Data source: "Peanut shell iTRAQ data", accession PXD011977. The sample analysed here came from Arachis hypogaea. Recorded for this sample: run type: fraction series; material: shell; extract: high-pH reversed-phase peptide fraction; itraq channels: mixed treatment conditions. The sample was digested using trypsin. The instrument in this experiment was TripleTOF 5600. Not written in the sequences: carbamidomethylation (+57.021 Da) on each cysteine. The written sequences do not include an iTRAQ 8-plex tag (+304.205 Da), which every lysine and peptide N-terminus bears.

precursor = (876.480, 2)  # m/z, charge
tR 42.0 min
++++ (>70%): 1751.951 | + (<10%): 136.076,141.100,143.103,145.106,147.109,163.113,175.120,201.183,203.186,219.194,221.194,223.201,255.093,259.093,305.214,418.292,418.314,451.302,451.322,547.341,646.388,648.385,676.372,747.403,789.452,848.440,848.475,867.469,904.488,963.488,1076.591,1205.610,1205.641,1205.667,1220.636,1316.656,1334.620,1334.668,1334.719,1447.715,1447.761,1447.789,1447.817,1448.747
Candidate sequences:
* LEELDTTNMLLR: 0.99
Modified residues: only the fixed ones | Molecular formula: C68[13C]7H130N19[15N]O25S | Monoisotopic mass: 1750.9442 Da | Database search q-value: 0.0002 | Measured neutral mass: 1750.945 Da
Marked peaks: y1 = 175.120, y7 = 848.475, y8 = 963.488, y9 = 1076.591, y10 = 1205.610, y11 = 1334.668, b1 = 418.292, b2 = 547.341, b3 = 676.372, b4 = 789.452, b5 = 904.488, b8 = 1220.636, y11-H2O = 1316.656, b10-NH3 = 1447.715, a3 = 648.385, prec-H2O++ = 867.469, prec = 1751.951, cleaved tag = 305.214